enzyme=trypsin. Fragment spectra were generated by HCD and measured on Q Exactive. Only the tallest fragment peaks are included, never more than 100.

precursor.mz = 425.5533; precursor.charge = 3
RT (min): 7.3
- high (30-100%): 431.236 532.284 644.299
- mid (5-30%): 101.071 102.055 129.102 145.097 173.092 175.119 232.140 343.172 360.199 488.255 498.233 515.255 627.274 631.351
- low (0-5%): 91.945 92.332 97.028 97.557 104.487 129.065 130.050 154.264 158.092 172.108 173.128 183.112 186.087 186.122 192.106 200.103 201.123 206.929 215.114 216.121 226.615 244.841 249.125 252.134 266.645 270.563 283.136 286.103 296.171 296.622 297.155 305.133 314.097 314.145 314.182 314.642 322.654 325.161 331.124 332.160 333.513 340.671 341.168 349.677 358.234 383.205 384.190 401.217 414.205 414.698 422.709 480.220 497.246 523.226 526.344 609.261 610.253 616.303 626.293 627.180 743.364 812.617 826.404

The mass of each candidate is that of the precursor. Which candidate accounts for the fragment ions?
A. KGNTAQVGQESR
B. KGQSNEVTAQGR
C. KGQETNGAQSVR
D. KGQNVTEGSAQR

Answer: B (KGQSNEVTAQGR). Match counts for b and y ions: 4 for A, 16 for B, 3 for C and 3 for D.

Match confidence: 99%
Fragment matches: imm(Q) at 101.071; imm(E) at 102.055; internal-TA-CO at 145.097; y1-NH3 at 158.092; internal-AQ-CO at 172.108; internal-TA at 173.092; internal-VT-CO at 173.128; y1 at 175.119; internal-VT-H2O at 183.112; internal-GQ at 186.087; b2 at 186.122; b4-H2O²⁺ at 192.106; internal-AQ at 200.103; internal-VT at 201.123; y2-NH3 at 215.114; y4²⁺ at 216.121; y2 at 232.140; b5-H2O²⁺ at 249.125; y5²⁺ at 266.645; b3-H2O at 296.171; b3-NH3 at 297.155; b3 at 314.182; b6²⁺ at 322.654; internal-SNE at 331.124; y3-NH3 at 343.172; y3 at 360.199; b4-H2O at 383.205; b4-NH3 at 384.190; b4 at 401.217; y4-NH3 at 414.205; b8²⁺ at 422.709; y4 at 431.236; b5-H2O at 497.246; b5-NH3 at 498.233; b5 at 515.255; y5 at 532.284; a6 at 616.303; b6-H2O at 626.293; b6-NH3 at 627.274; y6 at 631.351; b6 at 644.299; b7 at 743.364; b8-H2O at 826.404